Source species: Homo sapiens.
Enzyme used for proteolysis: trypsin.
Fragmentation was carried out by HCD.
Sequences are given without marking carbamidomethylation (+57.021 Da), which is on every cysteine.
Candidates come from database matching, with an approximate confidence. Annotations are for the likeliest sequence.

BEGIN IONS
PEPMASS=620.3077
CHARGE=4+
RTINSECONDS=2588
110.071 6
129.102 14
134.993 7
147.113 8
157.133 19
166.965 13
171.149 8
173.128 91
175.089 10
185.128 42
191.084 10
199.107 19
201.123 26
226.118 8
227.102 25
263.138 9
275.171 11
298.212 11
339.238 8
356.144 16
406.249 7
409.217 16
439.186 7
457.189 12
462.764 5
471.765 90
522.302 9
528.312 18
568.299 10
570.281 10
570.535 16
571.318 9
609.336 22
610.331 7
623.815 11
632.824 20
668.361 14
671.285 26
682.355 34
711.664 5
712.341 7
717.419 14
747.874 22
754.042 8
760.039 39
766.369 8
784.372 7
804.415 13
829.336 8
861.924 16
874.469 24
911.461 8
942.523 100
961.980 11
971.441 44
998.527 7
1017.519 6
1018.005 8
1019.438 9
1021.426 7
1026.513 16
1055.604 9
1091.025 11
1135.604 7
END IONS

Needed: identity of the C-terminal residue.
K (lysine).

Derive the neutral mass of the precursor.
2477.202 Da, where the mass equals 4 times (m/z − 1.00728).

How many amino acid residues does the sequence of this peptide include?
21 residues long.

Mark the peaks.
110.071 is Imm-H, 129.102 is y1-H2O, 147.113 is y1, 173.128 is a2, 201.123 is b2, 356.144 is int PEE, 406.249 is y3, 457.189 is int PEET, 568.299 is y9^2+, 570.281 is y19^4+, 570.535 is y19^4+ M+1, 623.815 is y10-H2O^2+, 632.824 is y10^2+, 671.285 is int PEETVD, 682.355 is y11^2+, 747.874 is y12^2+, 760.039 is y19^3+, 804.415 is y13^2+, 861.924 is y14^2+, 911.461 is y15^2+, 961.980 is y16^2+, 998.527 is y8, 1017.519 is y17-H2O^2+, 1018.005 is y17-NH3^2+, 1026.513 is y17^2+, 1091.025 is y18^2+, 1135.604 is y9

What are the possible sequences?
SLPEETVDLMVEHTSFKEMKK
How sure: 90%